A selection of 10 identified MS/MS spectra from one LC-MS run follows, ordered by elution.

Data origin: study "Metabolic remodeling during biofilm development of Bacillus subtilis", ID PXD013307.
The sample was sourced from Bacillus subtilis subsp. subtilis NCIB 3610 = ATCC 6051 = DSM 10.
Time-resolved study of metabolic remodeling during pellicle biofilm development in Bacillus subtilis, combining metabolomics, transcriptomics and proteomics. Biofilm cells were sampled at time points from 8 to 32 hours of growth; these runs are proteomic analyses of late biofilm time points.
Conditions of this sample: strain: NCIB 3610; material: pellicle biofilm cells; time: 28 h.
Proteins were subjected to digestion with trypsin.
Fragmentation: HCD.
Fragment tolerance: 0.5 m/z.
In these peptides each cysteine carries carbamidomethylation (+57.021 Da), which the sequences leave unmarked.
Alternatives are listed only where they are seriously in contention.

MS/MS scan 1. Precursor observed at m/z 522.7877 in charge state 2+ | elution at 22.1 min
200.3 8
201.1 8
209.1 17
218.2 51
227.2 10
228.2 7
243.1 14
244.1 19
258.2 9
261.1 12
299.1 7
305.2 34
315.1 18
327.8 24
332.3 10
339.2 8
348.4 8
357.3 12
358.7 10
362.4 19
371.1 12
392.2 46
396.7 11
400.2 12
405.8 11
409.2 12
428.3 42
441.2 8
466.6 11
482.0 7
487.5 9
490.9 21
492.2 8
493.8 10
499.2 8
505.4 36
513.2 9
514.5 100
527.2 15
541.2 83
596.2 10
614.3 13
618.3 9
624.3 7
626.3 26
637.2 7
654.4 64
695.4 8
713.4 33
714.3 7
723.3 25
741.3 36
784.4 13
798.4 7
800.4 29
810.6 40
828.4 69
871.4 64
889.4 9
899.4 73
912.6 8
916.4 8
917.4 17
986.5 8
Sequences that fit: {"KEAVVSVAQN": "secure"}
Explained peaks: 428.3 (b4); 713.4 (b7); 244.1 (y2-NH3); 315.1 (y3-NH3); 527.2 (b5); 243.1 (y2-H2O); 614.3 (b6); 784.4 (b8); 261.1 (y2); 400.2 (a4); 332.3 (y3); 596.2 (b6-H2O); 258.2 (b2); 912.6 (b9); 695.4 (b7-H2O); 916.4 (y9); 714.3 (b7 13C)

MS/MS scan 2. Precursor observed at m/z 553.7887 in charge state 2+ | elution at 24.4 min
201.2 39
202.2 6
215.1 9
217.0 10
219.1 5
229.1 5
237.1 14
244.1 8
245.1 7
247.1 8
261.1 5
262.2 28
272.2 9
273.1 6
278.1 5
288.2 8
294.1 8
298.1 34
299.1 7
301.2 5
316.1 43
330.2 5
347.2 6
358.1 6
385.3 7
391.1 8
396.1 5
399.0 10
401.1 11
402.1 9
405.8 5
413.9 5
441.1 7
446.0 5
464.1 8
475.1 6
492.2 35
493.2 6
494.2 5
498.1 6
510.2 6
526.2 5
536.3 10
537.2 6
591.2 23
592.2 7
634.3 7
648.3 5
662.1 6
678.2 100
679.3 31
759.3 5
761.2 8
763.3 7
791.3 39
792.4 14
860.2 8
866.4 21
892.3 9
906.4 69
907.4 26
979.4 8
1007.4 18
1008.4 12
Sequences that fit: {"VTDISVTESR": "secure"}
Explained peaks: 678.2 (y6); 906.4 (y8); 316.1 (b3); 791.3 (y7); 201.2 (b2); 492.2 (y4); 298.1 (b3-H2O); 679.3 (y6 13C); 262.2 (y2); 907.4 (y8 13C); 591.2 (y5); 1007.4 (y9); 792.4 (y7 13C); 1008.4 (y9 13C); 401.1 (a4); 391.1 (y3); 288.2 (a3); 244.1 (y2-H2O); 592.2 (y5 13C); 493.2 (y4 13C); 475.1 (y4-NH3)

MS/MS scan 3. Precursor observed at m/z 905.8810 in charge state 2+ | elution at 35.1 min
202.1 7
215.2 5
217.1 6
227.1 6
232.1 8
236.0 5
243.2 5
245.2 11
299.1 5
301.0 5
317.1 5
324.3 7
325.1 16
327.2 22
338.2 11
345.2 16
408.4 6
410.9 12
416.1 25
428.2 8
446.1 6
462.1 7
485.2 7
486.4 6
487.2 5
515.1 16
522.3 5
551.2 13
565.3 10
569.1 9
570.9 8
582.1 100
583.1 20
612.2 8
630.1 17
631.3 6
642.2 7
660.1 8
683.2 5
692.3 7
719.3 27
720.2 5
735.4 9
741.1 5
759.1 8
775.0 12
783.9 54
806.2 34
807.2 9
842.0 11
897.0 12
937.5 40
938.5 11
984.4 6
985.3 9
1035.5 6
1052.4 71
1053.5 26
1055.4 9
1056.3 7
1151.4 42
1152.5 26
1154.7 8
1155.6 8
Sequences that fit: {"EDPSCAVDMSHPFYR": "secure"}
Explained peaks: 582.1 (y4); 1052.4 (y8); 783.9 (y13++); 1151.4 (y9); 937.5 (y7); 806.2 (y6); 719.3 (y5); 1053.5 (y8 13C); 1152.5 (y9 13C); 583.1 (y4 13C); 897.0 (precursor-H2O++); 410.9 (b4-H2O); 775.0 (y13-H2O++); 338.2 (y2); 938.5 (y7 13C); 245.2 (b2); 565.3 (y4-NH3); 735.4 (y12++); 807.2 (y6 13C); 660.1 (b6); 759.1 (b7); 485.2 (y3); 642.2 (b6-H2O); 1035.5 (y8-NH3); 227.1 (b2-H2O); 217.1 (a2); 720.2 (y5 13C); 741.1 (b7-H2O)

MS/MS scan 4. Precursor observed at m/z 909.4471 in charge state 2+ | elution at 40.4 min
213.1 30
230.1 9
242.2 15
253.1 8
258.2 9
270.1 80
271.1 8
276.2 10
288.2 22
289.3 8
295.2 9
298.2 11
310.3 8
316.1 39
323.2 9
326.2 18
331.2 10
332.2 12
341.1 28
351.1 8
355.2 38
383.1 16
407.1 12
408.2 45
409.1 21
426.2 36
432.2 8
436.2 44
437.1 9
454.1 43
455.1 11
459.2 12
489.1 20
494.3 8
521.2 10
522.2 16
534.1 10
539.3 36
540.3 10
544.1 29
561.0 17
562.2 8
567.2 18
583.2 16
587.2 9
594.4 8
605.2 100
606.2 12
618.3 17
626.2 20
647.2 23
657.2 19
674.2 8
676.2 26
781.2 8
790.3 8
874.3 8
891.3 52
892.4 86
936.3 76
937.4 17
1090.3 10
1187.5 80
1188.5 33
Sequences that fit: {"LAGPDIPAM(+15.99)PYAPTMEK": "secure"}
Explained peaks: 605.2 (y5); 936.3 (y8); 436.2 (b5-H2O); 454.1 (b5); 426.2 (a5); 676.2 (y6); 626.2 (y11++); 567.2 (b6); 937.4 (y8 13C); 242.2 (b3); 606.2 (y5 13C); 407.1 (y3); 455.1 (b5 13C); 276.2 (y2); 587.2 (y5-H2O); 437.1 (b5-H2O 13C)

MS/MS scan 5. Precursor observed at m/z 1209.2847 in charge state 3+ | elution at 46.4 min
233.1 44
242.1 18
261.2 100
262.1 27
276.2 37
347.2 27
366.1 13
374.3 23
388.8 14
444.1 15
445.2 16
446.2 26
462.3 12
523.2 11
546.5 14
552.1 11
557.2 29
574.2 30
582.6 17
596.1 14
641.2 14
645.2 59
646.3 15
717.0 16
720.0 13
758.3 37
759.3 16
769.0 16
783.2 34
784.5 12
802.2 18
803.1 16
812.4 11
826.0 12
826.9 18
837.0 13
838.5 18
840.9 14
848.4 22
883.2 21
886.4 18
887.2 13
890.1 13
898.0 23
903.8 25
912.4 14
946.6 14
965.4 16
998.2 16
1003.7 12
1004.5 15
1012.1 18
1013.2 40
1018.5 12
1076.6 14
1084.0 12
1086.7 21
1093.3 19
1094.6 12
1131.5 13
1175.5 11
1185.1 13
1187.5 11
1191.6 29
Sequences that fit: {"LFIPGHHYQKDEVIQFADQTGDSLQLAQVAEK": "secure"}
Explained peaks: 261.2 (b2); 645.2 (y6); 233.1 (a2); 276.2 (y2); 758.3 (y7); 783.2 (b13++); 574.2 (y5); 557.2 (y5-NH3); 347.2 (y3); 446.2 (y4); 374.3 (b3); 1086.7 (y10); 1093.3 (b9); 802.2 (b7 or y15++); 886.4 (y8); 965.4 (b8); 759.3 (y7 13C); 646.3 (y6 13C)

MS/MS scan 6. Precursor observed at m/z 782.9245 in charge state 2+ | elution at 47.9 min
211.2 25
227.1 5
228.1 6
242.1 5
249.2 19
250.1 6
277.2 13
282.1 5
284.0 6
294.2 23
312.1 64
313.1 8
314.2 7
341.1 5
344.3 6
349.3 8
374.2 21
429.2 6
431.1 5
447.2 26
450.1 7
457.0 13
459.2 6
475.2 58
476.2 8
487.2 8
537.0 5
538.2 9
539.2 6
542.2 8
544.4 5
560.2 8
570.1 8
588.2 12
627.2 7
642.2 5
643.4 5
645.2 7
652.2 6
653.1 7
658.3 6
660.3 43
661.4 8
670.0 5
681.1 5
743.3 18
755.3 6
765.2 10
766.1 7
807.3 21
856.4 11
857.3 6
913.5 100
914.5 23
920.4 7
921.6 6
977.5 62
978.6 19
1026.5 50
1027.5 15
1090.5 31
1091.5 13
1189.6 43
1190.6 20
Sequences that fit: {"TPIYIGIM(+15.99)PLTSSR": "secure"}
Explained peaks: 312.1 (b3); 977.5 (y9); 475.2 (b4); 660.3 (y6); 1090.5 (y10); 447.2 (a4); 294.2 (b3-H2O); 807.3 (y7); 978.6 (y9 13C); 1091.5 (y10 13C); 588.2 (b5); 661.4 (y6 13C); 476.2 (b4 13C); 560.2 (a5); 349.3 (y3); 450.1 (y4); 920.4 (y8); 645.2 (b6)

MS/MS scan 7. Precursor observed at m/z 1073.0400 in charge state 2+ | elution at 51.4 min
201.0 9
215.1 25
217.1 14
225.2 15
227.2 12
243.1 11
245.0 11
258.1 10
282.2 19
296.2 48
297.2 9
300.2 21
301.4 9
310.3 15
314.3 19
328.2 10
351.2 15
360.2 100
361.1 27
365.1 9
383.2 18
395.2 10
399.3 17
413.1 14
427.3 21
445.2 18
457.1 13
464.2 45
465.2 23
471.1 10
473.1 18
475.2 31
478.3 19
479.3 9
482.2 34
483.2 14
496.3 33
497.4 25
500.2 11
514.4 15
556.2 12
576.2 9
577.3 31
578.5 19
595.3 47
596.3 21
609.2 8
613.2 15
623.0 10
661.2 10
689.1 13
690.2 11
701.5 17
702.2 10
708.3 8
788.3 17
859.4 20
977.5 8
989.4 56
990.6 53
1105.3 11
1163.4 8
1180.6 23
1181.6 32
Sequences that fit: {"ELGEPFDIPGIGNHIVM(+15.99)YK": "probable"}
Explained peaks: 215.1 (a2); 300.2 (b3); 282.2 (b3-H2O); 788.3 (b7); 225.2 (b2-H2O); 310.3 (y2); 457.1 (y3); 556.2 (y4); 243.1 (b2); 623.0 (y11++); 977.5 (y8)

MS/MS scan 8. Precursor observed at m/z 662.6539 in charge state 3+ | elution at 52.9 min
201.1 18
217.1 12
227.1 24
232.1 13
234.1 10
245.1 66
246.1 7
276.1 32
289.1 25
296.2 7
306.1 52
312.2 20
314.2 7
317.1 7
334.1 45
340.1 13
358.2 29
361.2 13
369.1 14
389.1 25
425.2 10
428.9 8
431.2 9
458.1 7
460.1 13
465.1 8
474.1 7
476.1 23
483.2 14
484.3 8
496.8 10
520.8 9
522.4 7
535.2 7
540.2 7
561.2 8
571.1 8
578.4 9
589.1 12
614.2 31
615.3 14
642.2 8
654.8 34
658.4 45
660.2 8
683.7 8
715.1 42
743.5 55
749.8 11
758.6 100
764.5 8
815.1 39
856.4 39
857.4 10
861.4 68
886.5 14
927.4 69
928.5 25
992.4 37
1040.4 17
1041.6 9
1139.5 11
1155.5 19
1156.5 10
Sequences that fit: {"EDIISLCDIALEMNHGR": "secure"}
Explained peaks: 758.6 (y13++); 927.4 (y8); 245.1 (b2); 743.5 (b13-H2O++); 658.4 (y11++); 715.1 (y12++); 815.1 (y14++); 856.4 (y7); 614.2 (y5); 358.2 (b3); 928.5 (y8 13C); 227.1 (b2-H2O); 1155.5 (y10); 1040.4 (y9); 369.1 (y3); 615.3 (y5 13C); 483.2 (y4); 232.1 (y2); 340.1 (b3-H2O); 217.1 (a2); 1156.5 (y10 13C); 857.4 (y7 13C); 1041.6 (y9 13C); 578.4 (y10++); 520.8 (y9++); 428.9 (y7++); 540.2 (b5-H2O)

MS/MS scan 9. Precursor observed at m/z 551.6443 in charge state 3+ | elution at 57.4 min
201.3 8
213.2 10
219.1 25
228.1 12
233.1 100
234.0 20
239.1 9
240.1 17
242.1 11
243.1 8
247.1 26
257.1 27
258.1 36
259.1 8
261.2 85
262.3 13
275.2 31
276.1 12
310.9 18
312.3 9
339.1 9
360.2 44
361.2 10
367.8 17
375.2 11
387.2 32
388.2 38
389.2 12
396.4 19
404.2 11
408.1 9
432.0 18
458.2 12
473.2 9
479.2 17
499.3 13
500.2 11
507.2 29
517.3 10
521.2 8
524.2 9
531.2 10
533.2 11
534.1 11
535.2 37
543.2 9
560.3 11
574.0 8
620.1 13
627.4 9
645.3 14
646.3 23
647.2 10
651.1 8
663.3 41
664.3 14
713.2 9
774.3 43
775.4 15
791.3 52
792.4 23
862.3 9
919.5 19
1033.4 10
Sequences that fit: {"FLVFLNGAQQFIQK": "secure"}
Explained peaks: 233.1 (a2); 261.2 (b2); 791.3 (y6 or b7); 360.2 (b3); 663.3 (y5); 388.2 (y3); 535.2 (y4); 387.2 (b7-H2O++); 275.2 (y2); 507.2 (b4); 257.1 (y2-H2O); 646.3 (y5-NH3); 919.5 (y8); 396.4 (b7++ or y6++); 432.0 (y7++ or b8++); 645.3 (y5-H2O); 664.3 (y5 13C); 620.1 (b5); 389.2 (y3 13C); 361.2 (b3 13C); 1033.4 (y9); 517.3 (y9++ or y4-H2O); 862.3 (y7 or b8); 574.0 (y10++)

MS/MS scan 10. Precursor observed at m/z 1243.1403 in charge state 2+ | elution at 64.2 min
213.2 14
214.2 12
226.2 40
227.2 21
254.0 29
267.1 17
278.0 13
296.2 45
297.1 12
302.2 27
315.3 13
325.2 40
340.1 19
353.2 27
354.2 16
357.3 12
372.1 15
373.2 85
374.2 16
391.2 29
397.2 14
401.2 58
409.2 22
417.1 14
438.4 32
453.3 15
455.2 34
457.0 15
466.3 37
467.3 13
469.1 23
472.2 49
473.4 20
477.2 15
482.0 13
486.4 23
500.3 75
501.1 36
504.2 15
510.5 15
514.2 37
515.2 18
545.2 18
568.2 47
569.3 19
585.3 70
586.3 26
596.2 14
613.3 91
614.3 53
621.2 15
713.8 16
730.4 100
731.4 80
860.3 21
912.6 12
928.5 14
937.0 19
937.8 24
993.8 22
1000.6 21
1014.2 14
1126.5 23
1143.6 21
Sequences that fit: {"FGPVVLPAMANQTNWEPELLMK": "probable"}
Explained peaks: 730.4 (y6); 613.3 (b6); 373.2 (y3-H2O or a4); 500.3 (b5); 401.2 (b4); 472.2 (a5); 391.2 (y3); 302.2 (b3); 486.4 (y4-H2O); 993.8 (y17++); 937.0 (y16++); 504.2 (y4); 278.0 (y2)